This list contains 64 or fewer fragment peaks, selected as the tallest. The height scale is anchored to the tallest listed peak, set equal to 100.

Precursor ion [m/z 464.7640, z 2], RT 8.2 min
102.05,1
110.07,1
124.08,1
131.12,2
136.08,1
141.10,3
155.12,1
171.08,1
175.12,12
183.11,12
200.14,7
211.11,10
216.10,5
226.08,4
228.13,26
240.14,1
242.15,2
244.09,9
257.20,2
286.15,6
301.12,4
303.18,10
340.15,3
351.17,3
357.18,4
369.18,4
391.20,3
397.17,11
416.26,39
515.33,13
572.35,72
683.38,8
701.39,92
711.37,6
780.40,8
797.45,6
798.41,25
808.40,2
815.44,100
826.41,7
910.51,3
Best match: INEGVLQR - very high, 99%
PTMs: none; Chemical formula: C39H69N13O13; Calculated mass: 927.5138 Da; Explained intensity: 87%; Bonds covered: 7 of 7; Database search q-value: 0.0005; Observed mass: 927.513 Da; Order not shown by the fragments: none
Fragment annotation:
ion	m/z
imm. E	102.05
y1	175.12
a2	200.14
b2-NH3	211.11
internal-NE-CO	216.10
internal-NE-H2O	226.08
b2	228.13
internal-LQ	242.15
internal-NE	244.09
y2-NH3	286.15
internal-NEG	301.12
y2	303.18
b3-NH3	340.15
b3	357.18
b4-NH3	397.17
y3	416.26
y4	515.33
y5	572.35
y6-H2O	683.38
y6	701.39
y7-NH3	798.41
y7	815.44

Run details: The peptides result from digestion with trypsin.